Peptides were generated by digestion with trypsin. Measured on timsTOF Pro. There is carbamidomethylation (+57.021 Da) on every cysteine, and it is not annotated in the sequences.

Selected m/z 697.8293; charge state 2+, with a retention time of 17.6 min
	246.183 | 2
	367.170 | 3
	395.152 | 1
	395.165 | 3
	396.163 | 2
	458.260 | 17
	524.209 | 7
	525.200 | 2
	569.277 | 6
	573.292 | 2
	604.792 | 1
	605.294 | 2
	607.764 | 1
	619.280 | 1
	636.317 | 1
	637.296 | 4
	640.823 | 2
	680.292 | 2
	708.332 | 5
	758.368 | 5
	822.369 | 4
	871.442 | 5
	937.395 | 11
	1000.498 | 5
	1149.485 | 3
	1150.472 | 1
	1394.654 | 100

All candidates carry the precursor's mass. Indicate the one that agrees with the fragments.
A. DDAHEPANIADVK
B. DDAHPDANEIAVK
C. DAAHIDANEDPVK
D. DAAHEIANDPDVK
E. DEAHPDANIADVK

Choice D, DAAHEIANDPDVK. Matched b and y fragment ions: 2 for A, 2 for B, 8 for C, 15 for D and 2 for E.

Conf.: 0.99
Labelled peaks:
246.183 → y(2)+ +VK
458.260 → y(4)+ +PD
573.292 → y(5)+ +D
758.368 → y(7)+ +AN
871.442 → y(8)+ +I
1000.498 → y(9)+ +E
569.277 → y(10)++ +H
604.792 → y(11)++ +A
395.165 → b(4)+
524.209 → b(5)+ +E
637.296 → b(6)+ +I
708.332 → b(7)+ +A
822.369 → b(8)+ +N
937.395 → b(9)+ +D
1149.485 → b(11)+ +PD
619.280 → b(6)-H2O+
367.170 → a(4)+
1394.654 → p+
605.294 → y(11)++ isotope